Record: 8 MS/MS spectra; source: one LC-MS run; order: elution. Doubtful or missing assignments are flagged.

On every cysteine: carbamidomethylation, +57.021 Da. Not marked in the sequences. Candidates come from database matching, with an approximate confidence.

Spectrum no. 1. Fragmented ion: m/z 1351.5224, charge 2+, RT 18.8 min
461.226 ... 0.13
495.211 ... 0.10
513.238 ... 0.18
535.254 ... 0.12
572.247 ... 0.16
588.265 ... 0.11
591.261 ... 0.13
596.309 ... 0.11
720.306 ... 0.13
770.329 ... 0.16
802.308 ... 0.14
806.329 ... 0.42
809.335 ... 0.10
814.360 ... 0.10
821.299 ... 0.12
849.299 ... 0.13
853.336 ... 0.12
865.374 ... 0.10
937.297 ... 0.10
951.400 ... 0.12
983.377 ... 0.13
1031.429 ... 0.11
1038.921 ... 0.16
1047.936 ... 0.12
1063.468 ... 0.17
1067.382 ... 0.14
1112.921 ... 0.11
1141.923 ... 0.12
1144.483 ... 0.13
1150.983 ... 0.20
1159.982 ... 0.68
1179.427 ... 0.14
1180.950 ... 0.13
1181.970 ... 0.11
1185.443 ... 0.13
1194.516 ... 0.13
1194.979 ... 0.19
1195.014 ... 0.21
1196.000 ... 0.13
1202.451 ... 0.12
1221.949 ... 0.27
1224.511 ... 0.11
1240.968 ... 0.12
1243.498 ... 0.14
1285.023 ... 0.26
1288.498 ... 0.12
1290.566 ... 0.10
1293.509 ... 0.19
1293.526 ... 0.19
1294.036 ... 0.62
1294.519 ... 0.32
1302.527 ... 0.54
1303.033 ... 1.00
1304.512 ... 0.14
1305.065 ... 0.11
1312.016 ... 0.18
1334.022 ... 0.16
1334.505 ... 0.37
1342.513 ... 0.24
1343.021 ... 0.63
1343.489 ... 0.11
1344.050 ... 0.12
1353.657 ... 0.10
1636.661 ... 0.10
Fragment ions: 1303.033 is parent-H3PO4++ M+1, 1159.982 is y20++, 1343.021 is parent-NH3++, 1302.527 is parent-H3PO4++, 806.329 is y7, 1342.513 is parent-H2O++, 1195.014 is y21-H3PO4++ M+1, 1150.983 is y20-H2O++, 1063.468 is y9, 572.247 is y5-H2O, 1243.498 is y21++, 1067.382 is b9, 1179.427 is b10-NH3, 1194.516 is y21-H3PO4++, 849.299 is b7-H2O, 1180.950 is b21-H3PO4++, 983.377 is b17-H2O++, 1112.921 is b19-NH3++, 809.335 is y14-H2O++
Sequence: ESS(ph)PEKEAEEGCPEKESEEGCPK
Reliability: more likely than not
Also possible: ES(ph)SPEKEAEEGCPEKESEEGCPK, less likely
These differ only in where the modification sits.
Species: Homo sapiens | Precursor neutral mass: 2701.030 Da

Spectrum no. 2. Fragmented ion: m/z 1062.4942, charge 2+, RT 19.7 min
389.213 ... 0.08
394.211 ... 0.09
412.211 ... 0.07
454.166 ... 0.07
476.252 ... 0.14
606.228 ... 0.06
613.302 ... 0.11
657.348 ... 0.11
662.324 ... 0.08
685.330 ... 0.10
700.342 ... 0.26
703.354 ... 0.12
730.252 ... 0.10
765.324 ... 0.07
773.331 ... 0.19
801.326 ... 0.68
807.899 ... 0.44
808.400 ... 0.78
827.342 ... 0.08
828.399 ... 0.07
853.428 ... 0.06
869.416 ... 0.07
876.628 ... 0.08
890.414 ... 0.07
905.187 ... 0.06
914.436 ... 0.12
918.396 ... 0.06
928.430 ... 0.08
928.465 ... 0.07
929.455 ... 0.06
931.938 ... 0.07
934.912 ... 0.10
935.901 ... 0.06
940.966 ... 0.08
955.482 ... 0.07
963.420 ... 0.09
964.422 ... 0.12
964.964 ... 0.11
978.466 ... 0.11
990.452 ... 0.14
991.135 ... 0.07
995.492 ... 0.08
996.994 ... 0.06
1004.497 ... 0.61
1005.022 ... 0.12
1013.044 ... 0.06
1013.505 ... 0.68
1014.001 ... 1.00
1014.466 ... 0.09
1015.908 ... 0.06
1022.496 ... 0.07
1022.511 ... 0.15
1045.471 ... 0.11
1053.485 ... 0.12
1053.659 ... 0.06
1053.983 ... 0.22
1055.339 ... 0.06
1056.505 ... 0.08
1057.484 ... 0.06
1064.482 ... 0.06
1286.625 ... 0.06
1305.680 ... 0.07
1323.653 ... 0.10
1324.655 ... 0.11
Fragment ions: 1014.001 is parent-H3PO4++ M+1, 808.400 is y16++ M+1, 1013.505 is parent-H3PO4++, 801.326 is b8, 807.899 is y16++, 700.342 is y7, 1053.983 is parent-NH3++, 773.331 is a8, 476.252 is y5, 703.354 is b8-H3PO4, 914.436 is y19-H3PO4++, 1053.485 is parent-H2O++, 1324.655 is y13 M+1, 613.302 is y6, 1323.653 is y13, 934.912 is y18++, 963.420 is y19++, 389.213 is y4, 662.324 is y13++, 1056.505 is y10, 1305.680 is y13-H2O, 412.211 is b5-H3PO4, 928.465 is y9
Sequence: VVGSS(ph)PGHPAVQVESHSGGQK
Reliability: more likely than not
Also possible: VVGS(ph)SPGHPAVQVESHSGGQK, less likely
These differ only in where the modification sits.
Species: Homo sapiens | Precursor neutral mass: 2122.974 Da

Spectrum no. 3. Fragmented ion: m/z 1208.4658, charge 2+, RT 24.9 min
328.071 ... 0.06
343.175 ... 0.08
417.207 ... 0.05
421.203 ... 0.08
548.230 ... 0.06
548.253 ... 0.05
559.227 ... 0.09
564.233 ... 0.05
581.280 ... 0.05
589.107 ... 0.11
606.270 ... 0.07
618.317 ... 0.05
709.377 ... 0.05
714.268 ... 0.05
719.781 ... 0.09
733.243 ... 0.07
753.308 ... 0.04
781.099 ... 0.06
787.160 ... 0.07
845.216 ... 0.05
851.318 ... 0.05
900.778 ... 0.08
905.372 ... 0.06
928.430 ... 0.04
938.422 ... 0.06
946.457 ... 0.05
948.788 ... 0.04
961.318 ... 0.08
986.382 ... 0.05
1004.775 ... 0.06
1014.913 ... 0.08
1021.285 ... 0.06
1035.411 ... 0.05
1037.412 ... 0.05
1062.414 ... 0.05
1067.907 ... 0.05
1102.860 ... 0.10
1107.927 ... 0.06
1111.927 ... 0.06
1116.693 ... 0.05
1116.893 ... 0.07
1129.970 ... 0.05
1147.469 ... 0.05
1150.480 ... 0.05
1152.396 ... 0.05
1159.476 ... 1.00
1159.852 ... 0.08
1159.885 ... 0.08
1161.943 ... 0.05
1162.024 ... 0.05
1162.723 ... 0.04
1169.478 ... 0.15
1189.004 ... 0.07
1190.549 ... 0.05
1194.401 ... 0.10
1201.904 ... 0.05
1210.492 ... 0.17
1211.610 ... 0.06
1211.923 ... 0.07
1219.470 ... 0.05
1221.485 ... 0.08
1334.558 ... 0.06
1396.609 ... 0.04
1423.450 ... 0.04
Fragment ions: 1159.476 is parent-H3PO4++, 1221.485 is y14, 1014.913 is b22-H3PO4++, 343.175 is b3, 1334.558 is y15, 548.253 is y6
Sequence: GREPAS(ph)CEDLCGGGVGADGGGSDR
Reliability: about even
Precursor neutral mass: 2414.917 Da

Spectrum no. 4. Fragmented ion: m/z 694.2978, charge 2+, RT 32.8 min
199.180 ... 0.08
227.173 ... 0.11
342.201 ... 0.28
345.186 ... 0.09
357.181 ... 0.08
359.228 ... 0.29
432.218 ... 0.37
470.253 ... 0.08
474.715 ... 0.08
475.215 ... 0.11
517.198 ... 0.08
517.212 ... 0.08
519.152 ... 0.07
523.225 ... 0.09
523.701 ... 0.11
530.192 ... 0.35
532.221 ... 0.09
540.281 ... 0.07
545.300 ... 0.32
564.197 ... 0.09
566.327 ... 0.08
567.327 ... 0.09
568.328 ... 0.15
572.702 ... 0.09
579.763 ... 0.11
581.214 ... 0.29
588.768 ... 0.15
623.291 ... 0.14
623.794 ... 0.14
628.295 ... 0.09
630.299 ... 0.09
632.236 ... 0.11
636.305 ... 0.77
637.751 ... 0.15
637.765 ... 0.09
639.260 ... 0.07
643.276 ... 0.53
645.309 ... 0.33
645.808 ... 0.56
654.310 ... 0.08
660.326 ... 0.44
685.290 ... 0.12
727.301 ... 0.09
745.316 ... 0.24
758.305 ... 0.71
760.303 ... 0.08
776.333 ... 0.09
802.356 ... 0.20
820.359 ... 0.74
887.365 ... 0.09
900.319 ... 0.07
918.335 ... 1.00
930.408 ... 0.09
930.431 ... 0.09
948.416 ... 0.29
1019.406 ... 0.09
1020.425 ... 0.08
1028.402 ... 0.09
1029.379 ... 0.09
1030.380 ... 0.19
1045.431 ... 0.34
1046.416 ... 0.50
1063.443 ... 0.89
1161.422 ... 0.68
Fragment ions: 918.335 is y7, 1063.443 is y9-H3PO4, 820.359 is y7-H3PO4, 758.305 is y6, 1161.422 is y9, 643.276 is y5, 660.326 is y6-H3PO4, 432.218 is y4-H3PO4, 530.192 is y4, 645.309 is parent-H3PO4++, 545.300 is y5-H3PO4, 948.416 is y8-H3PO4, 581.214 is y9++, 342.201 is b3, 745.316 is b6, 637.751 is y10++, 588.768 is y10-H3PO4++, 685.290 is parent-H2O++, 227.173 is b2, 523.701 is y8++, 345.186 is y3-H3PO4, 630.299 is b5, 727.301 is b6-H2O, 532.221 is y9-H3PO4++, 1028.402 is y8-H2O, 1029.379 is y8-NH3, 572.702 is y9-NH3++, 474.715 is y8-H3PO4++, 470.253 is b4, 199.180 is a2, 900.319 is y7-H2O
Sequence: LLDQCDLSTS(ph)R
Reliability: more likely than not
Also possible: LLDQCDLST(ph)SR, less likely
These differ only in where the modification sits.
Species: Homo sapiens | Precursor neutral mass: 1386.581 Da

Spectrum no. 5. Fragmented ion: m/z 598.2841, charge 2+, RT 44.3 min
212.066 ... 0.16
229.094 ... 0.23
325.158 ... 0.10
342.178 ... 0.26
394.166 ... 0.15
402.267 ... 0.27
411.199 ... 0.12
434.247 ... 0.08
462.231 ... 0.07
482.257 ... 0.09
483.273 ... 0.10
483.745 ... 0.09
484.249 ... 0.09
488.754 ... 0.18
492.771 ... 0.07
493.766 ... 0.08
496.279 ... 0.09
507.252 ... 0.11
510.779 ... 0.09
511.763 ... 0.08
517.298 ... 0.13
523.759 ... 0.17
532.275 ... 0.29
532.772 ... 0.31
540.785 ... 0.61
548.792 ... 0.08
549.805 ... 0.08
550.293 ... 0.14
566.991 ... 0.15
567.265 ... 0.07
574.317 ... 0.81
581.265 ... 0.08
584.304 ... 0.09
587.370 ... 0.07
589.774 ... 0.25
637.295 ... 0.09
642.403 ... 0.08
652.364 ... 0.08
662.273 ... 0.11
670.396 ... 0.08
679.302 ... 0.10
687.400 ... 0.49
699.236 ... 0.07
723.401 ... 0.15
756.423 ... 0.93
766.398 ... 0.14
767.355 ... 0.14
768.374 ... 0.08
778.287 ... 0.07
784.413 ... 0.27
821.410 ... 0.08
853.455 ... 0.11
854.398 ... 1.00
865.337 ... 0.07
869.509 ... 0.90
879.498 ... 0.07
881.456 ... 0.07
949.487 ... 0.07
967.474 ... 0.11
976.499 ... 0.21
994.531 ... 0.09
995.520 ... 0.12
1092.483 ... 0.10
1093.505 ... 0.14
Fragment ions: 854.398 is y8, 756.423 is y8-H3PO4, 869.509 is y9-H3PO4, 574.317 is y6, 687.400 is y7, 402.267 is y4, 342.178 is b3, 589.774 is parent-NH3++, 229.094 is b2, 212.066 is b2-NH3, 767.355 is b8-H3PO4, 517.298 is y5, 411.199 is b4-H3PO4, 967.474 is y9, 484.249 is y9++, 949.487 is y9-H2O, 865.337 is b8
Sequence: NNLS(ph)LGDALAK
Reliability: almost certain
Modifications: phosphorylation on S4 | Bonds covered: 7 of 10 | Species: Homo sapiens | Precursor neutral mass: 1194.554 Da | Residues whose order the peaks leave open: L9-K11

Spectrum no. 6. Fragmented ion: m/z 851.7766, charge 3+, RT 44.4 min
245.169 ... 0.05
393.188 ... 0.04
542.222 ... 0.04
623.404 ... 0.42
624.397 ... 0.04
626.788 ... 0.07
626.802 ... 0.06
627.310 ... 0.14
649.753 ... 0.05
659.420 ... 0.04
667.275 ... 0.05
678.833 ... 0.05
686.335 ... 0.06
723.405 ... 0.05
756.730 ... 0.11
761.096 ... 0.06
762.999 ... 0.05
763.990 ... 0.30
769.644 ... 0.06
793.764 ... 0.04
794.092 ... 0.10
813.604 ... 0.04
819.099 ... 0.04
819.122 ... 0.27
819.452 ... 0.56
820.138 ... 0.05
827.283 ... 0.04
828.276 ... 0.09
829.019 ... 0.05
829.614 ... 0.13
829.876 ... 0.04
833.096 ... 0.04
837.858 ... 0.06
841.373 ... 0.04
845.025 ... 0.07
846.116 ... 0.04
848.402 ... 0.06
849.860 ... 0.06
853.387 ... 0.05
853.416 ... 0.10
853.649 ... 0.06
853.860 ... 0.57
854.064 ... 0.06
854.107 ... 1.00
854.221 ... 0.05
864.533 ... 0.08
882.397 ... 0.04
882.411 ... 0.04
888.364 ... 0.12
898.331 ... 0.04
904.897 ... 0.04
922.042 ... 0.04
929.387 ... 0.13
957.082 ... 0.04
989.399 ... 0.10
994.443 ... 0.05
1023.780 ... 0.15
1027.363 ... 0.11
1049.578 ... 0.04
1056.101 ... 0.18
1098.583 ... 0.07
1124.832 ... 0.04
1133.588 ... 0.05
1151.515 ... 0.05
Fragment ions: 819.452 is parent-H3PO4+++ M+1, 623.404 is y11++, 763.990 is y14++, 819.122 is parent-H3PO4+++, 929.387 is b10-H3PO4, 1027.363 is b10, 898.331 is b9, 827.283 is b8, 846.116 is parent-NH3+++, 1049.578 is y20-NH3++
Sequence: S(ph)SIAGSEDAEPLAPPIKPIKPVTR
Reliability: less likely
Also possible: SSIAGS(ph)EDAEPLAPPIKPIKPVTR, less likely; SS(ph)IAGSEDAEPLAPPIKPIKPVTR, less likely
These differ only in where the modification sits.
Precursor neutral mass: 2552.308 Da

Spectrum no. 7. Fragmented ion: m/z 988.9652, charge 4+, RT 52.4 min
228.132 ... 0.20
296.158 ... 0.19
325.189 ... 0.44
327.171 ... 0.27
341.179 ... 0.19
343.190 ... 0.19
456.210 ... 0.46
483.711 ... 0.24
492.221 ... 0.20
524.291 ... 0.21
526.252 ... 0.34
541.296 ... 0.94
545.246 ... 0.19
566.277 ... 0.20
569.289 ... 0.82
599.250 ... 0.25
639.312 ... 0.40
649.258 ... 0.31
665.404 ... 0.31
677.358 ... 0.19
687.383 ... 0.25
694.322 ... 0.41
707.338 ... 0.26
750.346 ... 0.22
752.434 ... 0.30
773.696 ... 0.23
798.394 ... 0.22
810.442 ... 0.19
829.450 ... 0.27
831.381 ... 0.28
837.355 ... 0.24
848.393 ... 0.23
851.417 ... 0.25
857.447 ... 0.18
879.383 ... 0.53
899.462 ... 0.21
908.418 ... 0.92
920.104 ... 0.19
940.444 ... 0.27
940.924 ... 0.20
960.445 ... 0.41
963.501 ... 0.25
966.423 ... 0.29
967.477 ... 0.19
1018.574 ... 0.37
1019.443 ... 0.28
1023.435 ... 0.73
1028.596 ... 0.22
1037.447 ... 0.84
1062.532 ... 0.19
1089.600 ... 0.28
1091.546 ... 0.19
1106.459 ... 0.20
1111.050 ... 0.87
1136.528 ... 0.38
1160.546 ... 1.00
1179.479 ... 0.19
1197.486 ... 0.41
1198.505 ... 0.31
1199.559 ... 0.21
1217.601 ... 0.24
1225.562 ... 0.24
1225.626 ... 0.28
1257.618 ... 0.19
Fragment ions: 1160.546 is b21-H2O++, 1111.050 is y20-H3PO4++, 1037.447 is b10, 879.383 is b8, 325.189 is internal PLN, 1197.486 is b11, 665.404 is y6-H3PO4, 752.434 is y7-H3PO4, 966.423 is b9, 1019.443 is b10-H2O, 963.501 is y8, 599.250 is b11++, 483.711 is b9++, 773.696 is y20+++, 750.346 is b7, 1028.596 is y9-H3PO4, 1179.479 is b11-H2O, 1257.618 is y10, 1062.532 is y19-H3PO4++
Sequence: EGPTDHLESACPLNLPLQNNHTAADMYLSPVRS(ph)PK
Reliability: more likely than not
Also possible: EGPTDHLESACPLNLPLQNNHTAADMYLS(ph)PVRSPK, less likely
These differ only in where the modification sits.
Species: Homo sapiens | Precursor neutral mass: 3951.832 Da

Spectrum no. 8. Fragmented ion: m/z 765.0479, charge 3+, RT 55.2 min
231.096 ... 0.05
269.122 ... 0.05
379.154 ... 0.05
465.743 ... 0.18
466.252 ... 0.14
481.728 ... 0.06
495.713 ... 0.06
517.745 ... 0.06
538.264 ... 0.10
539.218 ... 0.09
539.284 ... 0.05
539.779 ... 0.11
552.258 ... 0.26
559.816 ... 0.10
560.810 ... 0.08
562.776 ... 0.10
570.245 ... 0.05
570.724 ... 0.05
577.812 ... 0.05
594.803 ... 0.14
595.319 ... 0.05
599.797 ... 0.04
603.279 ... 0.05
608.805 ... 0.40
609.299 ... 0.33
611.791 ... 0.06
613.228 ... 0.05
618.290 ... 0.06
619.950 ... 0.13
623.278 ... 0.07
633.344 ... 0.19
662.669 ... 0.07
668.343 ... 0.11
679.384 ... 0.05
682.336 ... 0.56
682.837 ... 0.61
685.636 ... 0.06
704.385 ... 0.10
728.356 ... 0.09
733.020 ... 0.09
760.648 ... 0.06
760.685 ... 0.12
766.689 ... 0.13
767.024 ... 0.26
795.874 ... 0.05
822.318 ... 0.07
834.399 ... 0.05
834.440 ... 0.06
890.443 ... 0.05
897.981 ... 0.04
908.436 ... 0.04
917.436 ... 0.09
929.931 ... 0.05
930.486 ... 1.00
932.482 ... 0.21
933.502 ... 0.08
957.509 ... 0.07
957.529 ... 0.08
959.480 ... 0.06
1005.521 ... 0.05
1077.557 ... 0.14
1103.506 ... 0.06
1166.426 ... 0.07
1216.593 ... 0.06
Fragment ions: 930.486 is y8, 682.837 is b12++ M+1, 682.336 is b12++, 608.805 is b11++, 552.258 is b10++, 633.344 is b12-H3PO4++, 465.743 is y8++, 1077.557 is y9, 704.385 is y6, 559.816 is b11-H3PO4++, 539.218 is b4, 1216.593 is b11, 1103.506 is b10, 495.713 is b9++, 1005.521 is b10-H3PO4, 539.284 is y9++, 679.384 is y12-NH3++, 599.797 is b11-H2O++
Sequence: KKS(ph)DPEGPALLFPESELSIR
Reliability: highly likely
Modifications: phosphorylation on S3 | Bonds covered: 6 of 19 | Species: Homo sapiens | Precursor neutral mass: 2292.122 Da | Residues whose order the peaks leave open: K1-D4, P5-A9, P13-E14, S15-R20

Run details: Organism(s): Homo sapiens. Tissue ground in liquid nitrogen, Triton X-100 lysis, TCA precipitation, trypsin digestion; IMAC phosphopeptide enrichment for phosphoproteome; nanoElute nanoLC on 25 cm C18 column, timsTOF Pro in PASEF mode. Proteolysis was carried out with trypsin.